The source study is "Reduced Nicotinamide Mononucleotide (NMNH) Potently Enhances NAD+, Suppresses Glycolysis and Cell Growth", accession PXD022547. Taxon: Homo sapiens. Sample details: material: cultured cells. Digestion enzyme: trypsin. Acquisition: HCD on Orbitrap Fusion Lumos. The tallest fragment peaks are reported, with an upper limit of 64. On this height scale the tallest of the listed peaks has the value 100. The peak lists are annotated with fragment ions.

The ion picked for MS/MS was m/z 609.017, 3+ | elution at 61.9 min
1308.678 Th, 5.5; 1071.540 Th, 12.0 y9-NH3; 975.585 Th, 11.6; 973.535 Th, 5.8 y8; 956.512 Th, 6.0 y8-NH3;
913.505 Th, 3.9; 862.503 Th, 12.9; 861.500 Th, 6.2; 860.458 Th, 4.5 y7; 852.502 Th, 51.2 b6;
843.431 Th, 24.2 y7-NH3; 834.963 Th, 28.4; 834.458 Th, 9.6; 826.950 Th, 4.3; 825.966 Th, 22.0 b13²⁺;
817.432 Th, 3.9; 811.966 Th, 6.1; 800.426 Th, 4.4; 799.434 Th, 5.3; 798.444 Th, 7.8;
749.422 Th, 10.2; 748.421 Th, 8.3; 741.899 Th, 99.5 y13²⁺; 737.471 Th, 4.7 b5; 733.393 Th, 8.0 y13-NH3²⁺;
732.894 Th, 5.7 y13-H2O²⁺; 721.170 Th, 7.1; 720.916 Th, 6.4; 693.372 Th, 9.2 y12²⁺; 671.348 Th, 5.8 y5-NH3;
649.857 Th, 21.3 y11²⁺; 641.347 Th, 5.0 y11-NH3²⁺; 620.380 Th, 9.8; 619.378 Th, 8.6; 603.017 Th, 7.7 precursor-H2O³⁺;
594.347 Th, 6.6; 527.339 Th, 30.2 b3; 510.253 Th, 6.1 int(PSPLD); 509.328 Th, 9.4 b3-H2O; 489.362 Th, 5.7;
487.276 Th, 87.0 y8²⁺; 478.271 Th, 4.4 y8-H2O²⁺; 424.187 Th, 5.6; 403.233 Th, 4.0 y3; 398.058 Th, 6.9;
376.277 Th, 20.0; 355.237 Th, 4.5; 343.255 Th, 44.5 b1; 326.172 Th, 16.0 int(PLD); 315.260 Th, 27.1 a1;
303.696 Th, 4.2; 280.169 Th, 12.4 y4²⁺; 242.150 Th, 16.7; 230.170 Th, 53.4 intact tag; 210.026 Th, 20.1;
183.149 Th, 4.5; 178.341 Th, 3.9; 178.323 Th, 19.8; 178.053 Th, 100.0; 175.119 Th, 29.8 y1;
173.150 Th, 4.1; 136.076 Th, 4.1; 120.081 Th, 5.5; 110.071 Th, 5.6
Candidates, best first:
* [TMT6plex]-LPSPLDITAERVER: 99%
Modified residues: a TMT 6/10/11-plex tag on the N-terminus
Calculated mass: 1824.0308 Da
Matched intensity: 61%
Bonds covered: 9 of 13
Protein match: Elongation factor-like GTPase 1 (EFL1, Q7Z2Z2)
Residues: 363-376
Species: Homo sapiens
Neutral mass: 1824.029 Da